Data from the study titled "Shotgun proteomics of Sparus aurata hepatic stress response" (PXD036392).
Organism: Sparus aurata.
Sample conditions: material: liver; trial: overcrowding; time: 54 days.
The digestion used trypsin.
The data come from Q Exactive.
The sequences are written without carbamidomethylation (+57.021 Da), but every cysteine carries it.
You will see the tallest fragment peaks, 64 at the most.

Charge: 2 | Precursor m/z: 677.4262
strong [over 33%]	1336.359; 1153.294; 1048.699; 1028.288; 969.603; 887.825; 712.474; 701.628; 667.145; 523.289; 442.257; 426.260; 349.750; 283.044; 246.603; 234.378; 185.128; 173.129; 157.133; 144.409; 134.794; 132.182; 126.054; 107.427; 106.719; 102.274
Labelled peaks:
712.474 y6
969.603 y9 +GSL
185.128 b2 +AL
157.133 a2
Proposed peptides:
  ALSLGSLTIPLIR [0.90]
PTMs: none | Elemental formula: C62H112N16O17 | Theoretical neutral mass: 1352.8391 Da | Share of listed intensity explained: 22% | Observed mass: 1352.838 Da | Stretches of unproven order: A1-L2, S3-L4, G5-L7, T8-R13